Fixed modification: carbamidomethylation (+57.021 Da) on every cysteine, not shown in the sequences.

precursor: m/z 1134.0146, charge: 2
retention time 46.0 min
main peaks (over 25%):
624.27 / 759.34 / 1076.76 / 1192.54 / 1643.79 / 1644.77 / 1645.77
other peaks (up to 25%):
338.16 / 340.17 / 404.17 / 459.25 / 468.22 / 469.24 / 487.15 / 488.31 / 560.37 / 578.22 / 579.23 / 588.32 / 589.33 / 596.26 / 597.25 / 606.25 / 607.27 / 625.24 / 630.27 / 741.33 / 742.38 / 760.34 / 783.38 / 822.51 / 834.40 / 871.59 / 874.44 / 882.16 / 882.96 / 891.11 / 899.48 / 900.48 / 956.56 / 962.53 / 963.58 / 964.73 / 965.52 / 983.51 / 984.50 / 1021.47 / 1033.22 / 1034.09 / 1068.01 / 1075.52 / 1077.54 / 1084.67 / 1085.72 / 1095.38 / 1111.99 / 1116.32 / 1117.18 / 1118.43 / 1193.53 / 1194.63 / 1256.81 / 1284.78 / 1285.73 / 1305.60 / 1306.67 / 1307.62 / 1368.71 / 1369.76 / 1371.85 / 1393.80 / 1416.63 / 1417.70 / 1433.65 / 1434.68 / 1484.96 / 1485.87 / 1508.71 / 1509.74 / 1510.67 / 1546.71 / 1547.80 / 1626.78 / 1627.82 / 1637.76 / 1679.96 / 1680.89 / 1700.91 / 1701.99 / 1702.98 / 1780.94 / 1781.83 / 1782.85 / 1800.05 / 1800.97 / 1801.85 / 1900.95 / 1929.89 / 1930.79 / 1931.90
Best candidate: DSHFHPIQIGNFDEYEYR (confident, 99%)
Elemental formula: C103H139N27O32 | Mass error: +3.0 ppm | Backbone bonds with an ion: 14 of 17 | Protein's organism: Trypanosoma brucei | Precursor neutral mass: 2266.015 Da | Order not shown by the fragments: G10-N11, Y15-E16, Y17-R18
Peak identities: 1643.79 -> y13, 1644.77 -> y13 M+1, 1076.76 -> y17(2+), 1192.54 -> y9, 624.27 -> b5, 759.34 -> y5, 1033.22 -> y16(2+), 882.16 -> y14-18(2+), 1075.52 -> b9, 1305.60 -> y10, 1508.71 -> b13, 1193.53 -> y9 M+1, 596.26 -> a5, 487.15 -> b4, 1781.83 -> y14 M+1, 891.11 -> y14(2+), 1780.94 -> y14, 1509.74 -> b13 M+1, 962.53 -> b8, 1306.67 -> y10 M+1, 760.34 -> y5 M+1, 1433.65 -> y11, 1416.63 -> y11-17, 964.73 -> y15(2+), 1434.68 -> y11 M+1, 834.40 -> b7, 625.24 -> b5 M+1, 1417.70 -> y11-17 M+1, 1930.79 -> b16 M+1, 630.27 -> y4, 1626.78 -> y13-17, 1929.89 -> b16, 338.16 -> y2, 1627.82 -> y13-17 M+1, 606.25 -> b5-18, 1547.80 -> y12 M+1, 1021.47 -> y7, 340.17 -> b3, 459.25 -> a4, 1546.71 -> y12, 963.58 -> b8 M+1, 1637.76 -> b14, 741.33 -> y5-18, 874.44 -> y6, 1393.80 -> b12, 488.31 -> b4 M+1, 822.51 -> y13(2+)

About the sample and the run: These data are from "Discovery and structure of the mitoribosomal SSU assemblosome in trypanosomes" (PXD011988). The sample was obtained from Trypanosoma brucei brucei TREU927. Sample conditions: strain: TREU927; material: affinity-purified mitoribosomal small subunit assembly intermediate. The digest was prepared with trypsin. Note that the instrument was LTQ Orbitrap Elite. Low-resolution MS/MS; allow 0.5 m/z on fragment masses.